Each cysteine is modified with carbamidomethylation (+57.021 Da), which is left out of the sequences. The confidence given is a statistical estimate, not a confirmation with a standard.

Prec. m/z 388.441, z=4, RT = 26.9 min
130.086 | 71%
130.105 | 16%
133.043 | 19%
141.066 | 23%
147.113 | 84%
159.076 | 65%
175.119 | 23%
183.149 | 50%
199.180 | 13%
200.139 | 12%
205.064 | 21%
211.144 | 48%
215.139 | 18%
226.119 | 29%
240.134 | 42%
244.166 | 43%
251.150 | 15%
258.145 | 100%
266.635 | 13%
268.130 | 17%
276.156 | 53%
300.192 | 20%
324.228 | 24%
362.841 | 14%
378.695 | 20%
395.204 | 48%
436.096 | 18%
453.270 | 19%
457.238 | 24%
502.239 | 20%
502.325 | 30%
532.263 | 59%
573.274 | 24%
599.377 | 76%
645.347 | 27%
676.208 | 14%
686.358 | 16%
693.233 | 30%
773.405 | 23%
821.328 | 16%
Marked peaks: 258.145 y2-H2O; 147.113 y1; 599.377 y5; 130.086 y1-NH3; 276.156 y2; 502.325 y4; 573.274 y9-NH3(2+); 324.228 internal PLL; 300.192 y5(2+); 453.270 internal PLLE; 133.043 imm. C(cam); 436.096 internal CCD
Interpretation: MKECCDKPLLEK
P(correct): 90%
Other possibilities: none
Chemical formula: C64H111N17O21S3; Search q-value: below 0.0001; Taxon: Zalophus californianus; Measured neutral mass: 1549.735 Da

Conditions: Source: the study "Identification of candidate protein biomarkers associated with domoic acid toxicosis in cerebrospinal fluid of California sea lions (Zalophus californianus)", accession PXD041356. The sample was taken from Zalophus californianus. Post-mortem CSF (100 µg protein) lysed in SDS/TEAB, reduced with DTT, alkylated with chloroacetamide, S-Trap trypsin digestion, C18 cleanup; nano-LC C18 65 min gradient on Orbitrap Fusion Lumos, positive mode, DDA with HCD. Recorded for this sample: material: cerebrospinal fluid; setting: stranded animals in rehabilitation, collected post-mortem. Protein cleavage by trypsin. The instrument used was Orbitrap Fusion Lumos.